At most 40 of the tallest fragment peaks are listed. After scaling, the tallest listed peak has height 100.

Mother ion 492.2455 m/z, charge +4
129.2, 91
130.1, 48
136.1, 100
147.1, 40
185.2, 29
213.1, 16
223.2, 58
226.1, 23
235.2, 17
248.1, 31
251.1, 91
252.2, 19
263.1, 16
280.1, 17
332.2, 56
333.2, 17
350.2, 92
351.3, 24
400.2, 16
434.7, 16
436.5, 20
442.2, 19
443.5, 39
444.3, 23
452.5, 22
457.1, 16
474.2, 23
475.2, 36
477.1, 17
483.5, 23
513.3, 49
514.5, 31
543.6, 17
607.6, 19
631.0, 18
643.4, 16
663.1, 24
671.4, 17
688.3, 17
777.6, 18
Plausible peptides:
#1 HLVYESDKNKDEM[Oxidation]LTK [0.99]
Modifications: oxidation on M13 | Molecular formula: C84H136N22O30S | Theoretical neutral mass: 1964.9513 Da | Bond coverage: 6 of 15 | Neutral mass: 1964.953 Da | Residues the ladder does not order: H1-L2, S6-L14
Fragment ions: 147.1 = y1+, 248.1 = y2+, 663.1 = y11++, 442.2 = y11+++, 251.1 = b2+, 350.2 = b3+, 513.3 = b4+, 129.2 = y1-H2O+, 223.2 = a2+, 332.2 = b3-H2O+ or y8+++, 607.6 = b15+++ or b10++, 136.1 = imm(Y), 351.3 = b3+ isotope

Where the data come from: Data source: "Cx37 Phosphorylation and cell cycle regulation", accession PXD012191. Sample: Mus musculus. Sample details: strain: iRin37-WT (rat insulinoma cell line); material: cells, immunoprecipitated Cx37 gel band; genotype: doxycycline-inducible wild type Cx37; time: 24 h doxycycline induction; extract: Cx37 immunoprecipitation, in-gel trypsin digest. The measurements were made on Orbitrap Fusion Lumos. Fragments were measured at unit resolution, so match them within 0.5 m/z.